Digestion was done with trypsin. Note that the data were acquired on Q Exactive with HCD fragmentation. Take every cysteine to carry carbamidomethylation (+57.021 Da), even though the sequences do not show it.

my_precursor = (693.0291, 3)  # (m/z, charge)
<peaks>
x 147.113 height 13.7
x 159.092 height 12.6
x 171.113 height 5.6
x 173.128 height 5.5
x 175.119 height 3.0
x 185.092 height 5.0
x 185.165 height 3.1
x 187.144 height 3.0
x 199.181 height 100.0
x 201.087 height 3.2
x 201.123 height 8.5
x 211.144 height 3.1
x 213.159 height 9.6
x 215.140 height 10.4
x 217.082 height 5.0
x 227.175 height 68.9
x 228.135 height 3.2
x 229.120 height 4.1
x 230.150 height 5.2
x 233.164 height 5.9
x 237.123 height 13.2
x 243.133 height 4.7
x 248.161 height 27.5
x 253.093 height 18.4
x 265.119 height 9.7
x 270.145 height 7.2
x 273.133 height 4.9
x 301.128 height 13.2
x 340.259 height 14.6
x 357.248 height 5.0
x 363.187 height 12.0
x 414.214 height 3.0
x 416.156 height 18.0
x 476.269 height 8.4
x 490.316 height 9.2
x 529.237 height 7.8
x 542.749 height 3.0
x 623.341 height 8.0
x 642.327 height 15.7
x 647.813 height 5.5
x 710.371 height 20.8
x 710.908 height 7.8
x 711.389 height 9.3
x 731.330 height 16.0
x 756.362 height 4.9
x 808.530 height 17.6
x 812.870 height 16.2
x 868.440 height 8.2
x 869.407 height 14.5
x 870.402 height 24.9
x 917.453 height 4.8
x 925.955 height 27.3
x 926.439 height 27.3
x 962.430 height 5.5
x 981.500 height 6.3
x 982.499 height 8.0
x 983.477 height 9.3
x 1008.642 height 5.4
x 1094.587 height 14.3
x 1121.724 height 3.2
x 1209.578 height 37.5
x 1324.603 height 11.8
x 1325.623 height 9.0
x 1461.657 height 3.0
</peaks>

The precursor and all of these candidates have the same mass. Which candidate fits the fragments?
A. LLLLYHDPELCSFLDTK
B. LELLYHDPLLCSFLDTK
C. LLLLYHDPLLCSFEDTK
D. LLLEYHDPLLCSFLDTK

Select A (LLLLYHDPELCSFLDTK). b and y ions with a match: 19 for A, 12 for B, 13 for C and 15 for D.

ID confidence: almost certain
Labelled peaks: y_1 = 147.11 | a_2 = 199.18 | EL-CO internal = 215.14 | DT internal = 217.08 | b_2 = 227.18 | y_2-H2O = 230.15 | EL internal = 243.13 | y_2 = 248.16 | HD internal = 253.09 | YH-CO internal = 273.13 | YH internal = 301.13 | b_3 = 340.26 | y_3 = 363.19 | LYH internal = 414.21 | YHD internal = 416.16 | y_4 = 476.27 | LYHD internal = 529.24 | y_5 = 623.34 | y_6 = 710.37 | y_12 2+ = 731.33 | y_13 2+ = 812.87 | y_14 2+ = 869.41 | y_7 = 870.40 | y_15-NH3 2+ = 917.45 | y_15 2+ = 925.96 | y_16 2+ = 982.50 | y_8 = 983.48 | b_9 = 1094.59 | y_10 = 1209.58 | y_11 = 1324.60 | y_12 = 1461.66
Looks chimeric with: TYLSLPAIVAPLK [z=2] - b_2 = 265.12 | y_3 = 357.25 | y_8 = 808.53 | y_10 = 1008.64 | y_11 = 1121.72